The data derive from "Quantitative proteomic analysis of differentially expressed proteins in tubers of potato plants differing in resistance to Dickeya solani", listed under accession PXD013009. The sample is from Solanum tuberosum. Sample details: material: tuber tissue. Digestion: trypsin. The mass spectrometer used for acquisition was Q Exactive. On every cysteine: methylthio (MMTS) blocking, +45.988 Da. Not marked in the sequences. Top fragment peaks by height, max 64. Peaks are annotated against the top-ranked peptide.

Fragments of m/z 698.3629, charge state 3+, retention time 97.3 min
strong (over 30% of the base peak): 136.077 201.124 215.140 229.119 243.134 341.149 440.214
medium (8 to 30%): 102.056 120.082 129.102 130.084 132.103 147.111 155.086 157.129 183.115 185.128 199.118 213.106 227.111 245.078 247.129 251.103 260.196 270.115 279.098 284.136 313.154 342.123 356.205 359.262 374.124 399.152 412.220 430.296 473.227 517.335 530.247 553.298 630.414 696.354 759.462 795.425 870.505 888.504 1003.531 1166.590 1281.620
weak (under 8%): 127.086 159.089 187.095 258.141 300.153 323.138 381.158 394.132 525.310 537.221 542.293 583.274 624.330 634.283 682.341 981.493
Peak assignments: 132.103 = y1 +I, 247.129 = y2 +D, 473.227 = y4 +PE, 530.247 = y5 +G, 243.134 = b2 +LE, 696.354 = b7, 795.425 = b8 +V, 981.493 = b19^2, 229.119 = y2-H2O, 215.140 = a2, 341.149 = int. PDGA, 399.152 = int. GPED, 440.214 = int. PDGAV, 553.298 = int. PDGAVI, 102.056 = immonium E
Possible sequences:
- LEIPDGAVIANKDINGPEDI 0.90
Calculated mass: 2092.0688 Da
Mass error: -0.9 ppm
Share of listed intensity explained: 36%
Cleavages seen: 7 of 19
Observed mass: 2092.067 Da
Residues whose order the peaks leave open: L1-E2, I3-A7, I9-N15, P17-E18